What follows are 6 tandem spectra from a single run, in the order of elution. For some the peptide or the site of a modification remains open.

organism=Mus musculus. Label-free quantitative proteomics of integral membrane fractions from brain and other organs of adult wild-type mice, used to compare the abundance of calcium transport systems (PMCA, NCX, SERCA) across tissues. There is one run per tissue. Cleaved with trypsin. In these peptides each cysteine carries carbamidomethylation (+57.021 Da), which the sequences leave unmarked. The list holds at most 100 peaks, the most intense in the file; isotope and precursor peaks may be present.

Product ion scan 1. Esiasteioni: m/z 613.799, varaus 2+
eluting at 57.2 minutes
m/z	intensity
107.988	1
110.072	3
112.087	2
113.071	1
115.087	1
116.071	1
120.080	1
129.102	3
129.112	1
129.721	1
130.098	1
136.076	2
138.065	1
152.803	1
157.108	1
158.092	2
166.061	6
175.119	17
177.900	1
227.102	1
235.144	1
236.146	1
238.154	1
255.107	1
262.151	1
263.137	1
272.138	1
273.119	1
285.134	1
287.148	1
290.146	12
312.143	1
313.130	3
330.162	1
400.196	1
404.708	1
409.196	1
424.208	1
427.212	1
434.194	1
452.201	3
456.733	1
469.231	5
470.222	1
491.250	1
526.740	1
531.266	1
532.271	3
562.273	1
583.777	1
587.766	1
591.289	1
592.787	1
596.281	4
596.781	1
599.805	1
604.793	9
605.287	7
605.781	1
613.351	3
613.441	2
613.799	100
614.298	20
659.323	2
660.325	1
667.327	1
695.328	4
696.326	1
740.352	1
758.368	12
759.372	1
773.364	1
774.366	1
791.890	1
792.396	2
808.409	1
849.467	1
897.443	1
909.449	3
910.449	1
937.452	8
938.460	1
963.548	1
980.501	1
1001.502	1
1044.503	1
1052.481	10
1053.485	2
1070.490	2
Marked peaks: 110.072 Imm-H, 112.087 Imm-R-NH3, 120.080 Imm-F, 129.112 Imm-R, 138.065 a1, 157.108 y1-H2O, 158.092 y1-NH3, 166.061 b1, 175.119 y1, 227.102 int(PE), 272.138 y2-H2O, 273.119 y2-NH3, 285.134 a2, 290.146 y2, 313.130 b2, 404.708 b6²⁺, 452.201 b3-NH3, 469.231 b3, 526.740 b8²⁺, 532.271 y4, 604.793 prec-H2O²⁺, 605.287 prec-NH3²⁺, 613.799 prec²⁺, 614.298 prec²⁺ M+1, 667.327 a5, 695.328 b5, 696.326 b5 M+1, 740.352 y6-H2O, 758.368 y6, 759.372 y6 M+1, 808.409 b6, 897.443 y7-NH3, 937.452 b7, 938.460 b7 M+1, 1044.503 y8-NH3, 1052.481 b8, 1053.485 b8 M+1
What it could be:
- [Formyl]-HFRPELEDR [90%]
Modifications: formylation on the N-terminus
Protein: NADH dehydrogenase [ubiquinone] flavoprotein 1, mitochondrial (Ndufv1, Q91YT0)
Organism: Mus musculus

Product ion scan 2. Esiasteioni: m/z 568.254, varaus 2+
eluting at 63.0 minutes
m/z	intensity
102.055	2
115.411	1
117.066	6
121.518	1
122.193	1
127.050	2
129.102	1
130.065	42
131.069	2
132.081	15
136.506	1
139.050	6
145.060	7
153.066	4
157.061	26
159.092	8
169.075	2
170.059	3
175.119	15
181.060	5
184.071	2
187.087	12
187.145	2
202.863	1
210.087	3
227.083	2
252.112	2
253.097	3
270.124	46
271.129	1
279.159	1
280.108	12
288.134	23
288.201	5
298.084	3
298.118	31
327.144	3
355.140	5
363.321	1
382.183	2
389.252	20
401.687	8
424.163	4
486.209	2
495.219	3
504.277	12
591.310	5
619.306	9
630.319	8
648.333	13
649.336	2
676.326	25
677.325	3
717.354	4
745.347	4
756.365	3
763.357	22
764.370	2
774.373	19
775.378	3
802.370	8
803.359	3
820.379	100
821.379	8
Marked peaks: 102.055 a1, 117.066 int(GS-CO), 127.050 int(GS-H2O), 145.060 int(GS), 159.092 Imm-W, 175.119 y1, 288.134 a2, 288.201 y2, 298.118 b2-H2O, 355.140 b3-H2O, 382.183 y7²⁺, 389.252 y3, 401.687 y8-H2O²⁺, 495.219 y9-NH3²⁺, 504.277 y4, 591.310 y5, 630.319 y6-H2O, 648.333 y6, 649.336 y6 M+1, 745.347 y7-H2O, 763.357 y7, 802.370 y8-H2O, 803.359 y8-NH3, 820.379 y8, 821.379 y8 M+1
What it could be:
- EWGS[Formyl]GSDTLR [75%]
- EWGSGS[Formyl]DTLR [15%]
The fragments leave the site open.
Protein: Sarcoplasmic/endoplasmic reticulum calcium ATPase 2 (Atp2a2, O55143)
Organism: Mus musculus

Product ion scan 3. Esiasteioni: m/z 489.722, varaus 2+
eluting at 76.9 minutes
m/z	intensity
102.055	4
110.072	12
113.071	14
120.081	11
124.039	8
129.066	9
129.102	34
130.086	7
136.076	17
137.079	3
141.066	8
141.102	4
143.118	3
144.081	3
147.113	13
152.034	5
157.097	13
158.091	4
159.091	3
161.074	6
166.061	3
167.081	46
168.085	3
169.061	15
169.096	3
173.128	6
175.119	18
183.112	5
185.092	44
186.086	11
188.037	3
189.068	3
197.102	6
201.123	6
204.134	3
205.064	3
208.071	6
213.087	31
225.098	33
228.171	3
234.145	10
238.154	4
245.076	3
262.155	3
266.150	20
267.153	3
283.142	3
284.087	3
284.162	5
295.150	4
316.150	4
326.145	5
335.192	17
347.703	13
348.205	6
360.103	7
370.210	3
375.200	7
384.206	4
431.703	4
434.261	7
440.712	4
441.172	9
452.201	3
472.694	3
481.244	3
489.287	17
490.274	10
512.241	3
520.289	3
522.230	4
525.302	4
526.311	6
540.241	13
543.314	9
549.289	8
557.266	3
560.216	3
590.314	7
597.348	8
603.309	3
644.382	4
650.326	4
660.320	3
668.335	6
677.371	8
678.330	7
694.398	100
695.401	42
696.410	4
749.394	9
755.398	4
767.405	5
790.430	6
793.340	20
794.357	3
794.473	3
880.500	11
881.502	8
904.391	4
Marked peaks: 102.055 Imm-E, 129.102 y1-H2O, 130.086 y1-NH3, 147.113 y1, 158.091 a2, 169.061 b2-NH3, 186.086 b2, 234.145 y2, 284.087 b3-NH3, 335.192 y3, 434.261 y4, 549.289 y5, 660.320 y6-H2O, 678.330 y6, 904.391 y8-NH3
What it could be:
- GQDEDVTSK [90%]
Modifications: none
Protein: Sarcoplasmic/endoplasmic reticulum calcium ATPase 2 (Atp2a2, O55143)
Organism: Mus musculus
Specificity: one end was not made by the enzyme

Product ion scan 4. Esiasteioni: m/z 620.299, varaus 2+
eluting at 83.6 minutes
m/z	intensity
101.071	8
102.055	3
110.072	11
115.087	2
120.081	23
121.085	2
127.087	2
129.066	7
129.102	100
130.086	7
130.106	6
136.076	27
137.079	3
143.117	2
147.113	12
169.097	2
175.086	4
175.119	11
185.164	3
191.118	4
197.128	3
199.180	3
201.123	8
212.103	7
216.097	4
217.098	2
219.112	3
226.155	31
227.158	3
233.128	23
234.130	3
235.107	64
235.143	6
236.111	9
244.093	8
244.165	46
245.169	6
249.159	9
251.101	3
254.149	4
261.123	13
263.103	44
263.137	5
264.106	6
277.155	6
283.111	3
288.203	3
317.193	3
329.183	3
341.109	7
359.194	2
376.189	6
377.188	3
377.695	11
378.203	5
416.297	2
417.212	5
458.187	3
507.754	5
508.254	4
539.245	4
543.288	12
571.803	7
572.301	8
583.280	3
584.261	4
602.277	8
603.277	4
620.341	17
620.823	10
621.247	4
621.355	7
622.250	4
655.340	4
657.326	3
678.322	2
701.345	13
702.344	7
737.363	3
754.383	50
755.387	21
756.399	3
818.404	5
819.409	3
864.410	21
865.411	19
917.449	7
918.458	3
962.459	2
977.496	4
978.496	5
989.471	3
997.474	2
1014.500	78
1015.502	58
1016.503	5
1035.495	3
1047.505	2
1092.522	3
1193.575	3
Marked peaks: 101.071 Imm-Q, 120.081 Imm-F, 121.085 Imm-F M+1, 129.102 y1-H2O, 130.086 y1-NH3, 130.106 y1-H2O M+1, 136.076 Imm-Y, 137.079 Imm-Y M+1, 147.113 y1, 226.155 y2-H2O, 227.158 y2-H2O M+1, 235.107 a2, 236.111 a2 M+1, 244.165 y2, 245.169 y2 M+1, 263.103 b2, 264.106 b2 M+1, 359.194 y3, 376.189 b3, 458.187 int(VS[Formyl]QD), 539.245 b4, 584.261 y5-H2O, 602.277 y5, 603.277 y5 M+1, 701.345 y6, 702.344 y6 M+1, 864.410 y7, 865.411 y7 M+1, 977.496 y8, 978.496 y8 M+1
What it could be:
- DFIYVS[Formyl]QDPK [85%]
Modifications: formylation on S6
Protein: Trifunctional enzyme subunit beta, mitochondrial (Hadhb, Q99JY0)
Organism: Mus musculus

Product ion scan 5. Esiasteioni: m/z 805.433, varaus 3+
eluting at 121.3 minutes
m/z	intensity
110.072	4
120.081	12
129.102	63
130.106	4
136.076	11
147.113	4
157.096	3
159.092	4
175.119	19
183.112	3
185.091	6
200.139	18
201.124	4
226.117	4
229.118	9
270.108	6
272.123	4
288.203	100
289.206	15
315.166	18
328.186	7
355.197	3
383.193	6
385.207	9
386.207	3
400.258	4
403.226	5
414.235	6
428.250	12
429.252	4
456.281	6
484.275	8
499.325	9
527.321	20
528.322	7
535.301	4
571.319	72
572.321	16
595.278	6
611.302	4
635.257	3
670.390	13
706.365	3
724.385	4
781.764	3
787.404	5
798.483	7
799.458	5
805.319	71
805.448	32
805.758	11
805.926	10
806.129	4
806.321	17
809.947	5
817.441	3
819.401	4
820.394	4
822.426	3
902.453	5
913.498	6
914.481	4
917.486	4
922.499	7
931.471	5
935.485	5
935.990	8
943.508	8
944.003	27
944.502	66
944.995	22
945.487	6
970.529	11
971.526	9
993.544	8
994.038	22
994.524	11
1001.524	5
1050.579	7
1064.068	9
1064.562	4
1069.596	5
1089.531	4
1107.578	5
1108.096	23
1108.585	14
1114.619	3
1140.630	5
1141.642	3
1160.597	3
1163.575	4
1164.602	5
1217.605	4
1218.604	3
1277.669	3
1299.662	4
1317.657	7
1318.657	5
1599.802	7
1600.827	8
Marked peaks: 129.102 int(VG-CO), 130.106 int(VG-CO) M+1, 157.096 int(VG), 175.119 y1, 183.112 b2-NH3, 200.139 b2, 201.124 int(DI-CO), 229.118 int(DI), 272.123 int(VGD), 288.203 y2, 289.206 y2 M+1, 315.166 b3, 328.186 int(DIV), 383.193 int(VPAD), 400.258 a4, 403.226 y3, 428.250 b4, 429.252 b4 M+1, 456.281 int(KDIV), 499.325 a5, 527.321 b5, 528.322 b5 M+1, 535.301 y10²⁺, 571.319 y5, 572.321 y5 M+1, 635.257 int(PGD[Cation:Al]IVE), 670.390 y6, 798.483 y7, 820.394 b8, 913.498 y8, 922.499 b18²⁺, 935.485 y18-H2O²⁺, 935.990 y18-NH3²⁺, 944.502 y18²⁺, 944.995 y18²⁺ M+1, 970.529 y9, 971.526 y9 M+1, 994.038 y19²⁺, 1050.579 y20²⁺, 1064.068 b21²⁺, 1064.562 b21²⁺ M+1, 1069.596 y10, 1108.096 y21²⁺, 1140.630 y11, 1141.642 y11 M+1, 1599.802 b16-NH3
What it could be:
- AKDIVPGDIVEIAVGDKVPADIR, carrying an aluminium ion in place of three protons (+23.958 Da) at an undetermined site [90%]
Protein: Sarcoplasmic/endoplasmic reticulum calcium ATPase 2 (Atp2a2, O55143)
Organism: Mus musculus

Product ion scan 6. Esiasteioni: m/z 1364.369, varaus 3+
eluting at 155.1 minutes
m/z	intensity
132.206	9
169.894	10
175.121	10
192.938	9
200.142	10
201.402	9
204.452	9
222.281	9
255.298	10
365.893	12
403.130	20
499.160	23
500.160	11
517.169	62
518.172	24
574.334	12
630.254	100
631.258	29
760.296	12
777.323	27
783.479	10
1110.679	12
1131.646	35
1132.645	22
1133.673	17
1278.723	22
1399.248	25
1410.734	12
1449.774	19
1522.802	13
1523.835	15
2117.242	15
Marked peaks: 175.121 y1, 403.130 b3, 499.160 b4-H2O, 500.160 b4-H2O M+1, 517.169 b4, 518.172 b4 M+1, 574.334 y5, 630.254 b5, 631.258 b5 M+1, 760.296 b6-NH3, 777.323 b6, 1131.646 y10, 1132.645 y10 M+1, 1278.723 y11
What it could be:
- [Formyl]-MNENLFASFITPTMMGFPIVVAIIM[Oxidation]FPSILFPSSKR [10%]
- [Formyl]-MNENLFASFITPTMM[Oxidation]GFPIVVAIIMFPSILFPSSKR [10%]
- [Formyl]-MNENLFASFITPTM[Oxidation]MGFPIVVAIIMFPSILFPSSKR [10%]
The fragments leave the site open.